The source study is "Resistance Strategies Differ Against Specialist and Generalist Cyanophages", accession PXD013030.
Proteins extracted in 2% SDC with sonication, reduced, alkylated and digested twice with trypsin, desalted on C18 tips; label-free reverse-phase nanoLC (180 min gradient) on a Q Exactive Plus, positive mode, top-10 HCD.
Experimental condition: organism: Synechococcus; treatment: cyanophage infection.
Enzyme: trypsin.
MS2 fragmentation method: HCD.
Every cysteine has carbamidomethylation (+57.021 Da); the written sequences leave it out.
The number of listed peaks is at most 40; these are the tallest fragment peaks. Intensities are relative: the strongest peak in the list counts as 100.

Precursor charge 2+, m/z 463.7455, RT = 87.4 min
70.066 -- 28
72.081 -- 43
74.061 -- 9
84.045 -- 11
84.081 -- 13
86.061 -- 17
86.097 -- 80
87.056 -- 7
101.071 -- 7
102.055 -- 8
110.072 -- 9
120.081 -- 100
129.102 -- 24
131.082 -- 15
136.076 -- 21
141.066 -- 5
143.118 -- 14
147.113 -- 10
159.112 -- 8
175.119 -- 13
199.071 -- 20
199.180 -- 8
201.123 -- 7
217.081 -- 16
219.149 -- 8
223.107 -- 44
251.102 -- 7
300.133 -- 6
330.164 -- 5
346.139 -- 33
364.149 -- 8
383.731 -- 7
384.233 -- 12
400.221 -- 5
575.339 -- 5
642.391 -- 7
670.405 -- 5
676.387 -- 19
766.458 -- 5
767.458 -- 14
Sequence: SYTVELSK
Estimated confidence: fairly high
Mods: none; Theoretical neutral mass: 925.4757 Da; Backbone bonds with an ion: 3 of 7; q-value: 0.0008; Order taken from the database: S1-Y2, V4-S7
Ions assigned:
- 147.113: y1
- 575.339: y5
- 676.387: y6
- 251.102: b2
- 129.102: y1-H2O
- 223.107: a2
- 330.164: int(TVE)
- 72.081: immonium V
- 74.061: immonium T
- 84.045: immonium E-H2O
- 84.081: immonium K-NH3
- 86.097: immonium L/I
- 102.055: immonium E
- 136.076: immonium Y